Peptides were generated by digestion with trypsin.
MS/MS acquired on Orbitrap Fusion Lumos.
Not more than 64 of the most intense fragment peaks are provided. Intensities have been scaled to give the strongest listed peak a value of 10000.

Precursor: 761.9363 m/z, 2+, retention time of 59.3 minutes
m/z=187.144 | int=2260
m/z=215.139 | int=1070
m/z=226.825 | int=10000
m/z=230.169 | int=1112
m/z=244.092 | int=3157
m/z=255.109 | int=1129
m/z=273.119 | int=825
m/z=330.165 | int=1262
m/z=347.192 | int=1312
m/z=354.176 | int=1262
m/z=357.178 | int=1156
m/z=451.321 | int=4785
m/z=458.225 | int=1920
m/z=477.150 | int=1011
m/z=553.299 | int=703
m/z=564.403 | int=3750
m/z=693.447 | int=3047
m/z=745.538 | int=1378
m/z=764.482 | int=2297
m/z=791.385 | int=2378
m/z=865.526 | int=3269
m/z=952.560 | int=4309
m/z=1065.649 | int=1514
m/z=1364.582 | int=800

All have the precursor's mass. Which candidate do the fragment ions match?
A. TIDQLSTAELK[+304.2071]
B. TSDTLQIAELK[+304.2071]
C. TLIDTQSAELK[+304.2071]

Candidate A.

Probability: 0.99
Assigned peaks: {"a2": 187.144, "b2": 215.139, "int. DQ": 244.092, "b3": 330.165, "int. IDQ": 357.178, "y1": 451.321, "b4": 458.225, "b5-H2O": 553.299, "y2": 564.403, "y3": 693.447, "y4": 764.482, "y5": 865.526, "y6": 952.560, "y7": 1065.649}